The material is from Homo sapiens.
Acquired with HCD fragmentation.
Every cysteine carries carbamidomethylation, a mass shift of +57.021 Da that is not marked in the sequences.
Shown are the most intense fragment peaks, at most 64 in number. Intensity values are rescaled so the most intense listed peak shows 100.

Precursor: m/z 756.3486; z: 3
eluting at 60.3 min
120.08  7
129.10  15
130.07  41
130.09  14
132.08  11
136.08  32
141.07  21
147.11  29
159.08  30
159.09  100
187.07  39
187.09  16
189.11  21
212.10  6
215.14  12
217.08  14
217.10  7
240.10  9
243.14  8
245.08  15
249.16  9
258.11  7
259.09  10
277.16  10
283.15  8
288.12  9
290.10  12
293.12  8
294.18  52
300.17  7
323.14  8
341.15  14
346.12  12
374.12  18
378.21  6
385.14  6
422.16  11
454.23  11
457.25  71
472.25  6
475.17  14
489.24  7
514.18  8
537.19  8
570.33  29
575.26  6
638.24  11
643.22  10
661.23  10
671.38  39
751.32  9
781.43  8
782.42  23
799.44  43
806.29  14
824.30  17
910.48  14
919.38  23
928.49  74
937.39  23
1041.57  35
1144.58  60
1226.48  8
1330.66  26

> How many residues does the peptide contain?
17 residues.

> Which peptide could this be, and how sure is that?
ETDEEYLWCIEQTLYFK
Confidence: high, 98%

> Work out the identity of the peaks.
120.08 -> immonium F, 129.10 -> y1-H2O, 130.09 -> y1-NH3, 136.08 -> immonium Y, 147.11 -> y1, 159.09 -> immonium W, 215.14 -> int. TL, 217.08 -> int. TD, 240.10 -> int. EQ-H2O, 243.14 -> int. IE, 245.08 -> int. DE, 258.11 -> int. EQ, 259.09 -> int. EE, 277.16 -> y2-NH3, 293.12 -> int. EY, 294.18 -> y2, 300.17 -> int. LW, 346.12 -> b3, 374.12 -> int. DEE, 378.21 -> int. TLY, 422.16 -> int. EEY, 457.25 -> y3, 472.25 -> int. IEQT, 475.17 -> b4, 537.19 -> int. DEEY, 570.33 -> y4, 671.38 -> y5, 781.43 -> y6-H2O, 782.42 -> y6-NH3, 799.44 -> y6, 910.48 -> y7-H2O, 928.49 -> y7, 1041.57 -> y8, 1226.48 -> b9

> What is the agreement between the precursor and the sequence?
Against the calculated m/z of 756.3453, the error is +4.4 ppm.

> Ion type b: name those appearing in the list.
b3, b4 and b9.